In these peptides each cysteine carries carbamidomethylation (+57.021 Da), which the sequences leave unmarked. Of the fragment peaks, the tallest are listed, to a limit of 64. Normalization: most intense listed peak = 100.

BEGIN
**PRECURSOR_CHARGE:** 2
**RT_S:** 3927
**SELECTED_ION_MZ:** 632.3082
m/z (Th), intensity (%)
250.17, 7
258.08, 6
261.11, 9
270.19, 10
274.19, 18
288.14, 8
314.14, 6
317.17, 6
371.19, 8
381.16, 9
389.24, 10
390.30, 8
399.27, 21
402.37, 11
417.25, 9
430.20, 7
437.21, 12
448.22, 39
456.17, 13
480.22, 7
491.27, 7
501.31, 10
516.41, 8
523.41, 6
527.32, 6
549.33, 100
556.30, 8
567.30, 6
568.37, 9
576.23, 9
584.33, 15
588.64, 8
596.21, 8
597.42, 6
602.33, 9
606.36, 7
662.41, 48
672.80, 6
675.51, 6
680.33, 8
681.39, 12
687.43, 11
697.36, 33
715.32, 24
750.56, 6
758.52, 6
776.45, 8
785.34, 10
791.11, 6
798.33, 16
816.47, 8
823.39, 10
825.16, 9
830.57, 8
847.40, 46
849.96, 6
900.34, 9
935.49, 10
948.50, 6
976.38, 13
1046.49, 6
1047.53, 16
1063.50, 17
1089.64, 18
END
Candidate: GTEEGQITCLR
Conf.: 99%
Error: +7.4 ppm; Explained intensity: 48%; Observed mass: 1262.602 Da; Residues the ladder does not order: G1-E4, G5-Q6, L10-R11
Marked peaks: 549.33 y4; 662.41 y5; 847.40 y7; 448.22 y3; 697.36 b7-H2O; 715.32 b7; 798.33 b8-H2O; 456.17 b5-H2O; 976.38 b9; 270.19 y2-H2O or b3-H2O; 389.24 a4; 417.25 b4; 602.33 b6; 816.47 b8; 288.14 b3 or y2; 430.20 y3-H2O; 948.50 a9

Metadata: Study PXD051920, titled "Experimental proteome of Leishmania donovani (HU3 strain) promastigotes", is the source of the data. The sample is from Leishmania donovani. The peptides come from proteins digested with trypsin. The mass spectrometer was LTQ Orbitrap Velos. Fragments were measured at unit resolution, so match them within 0.5 m/z.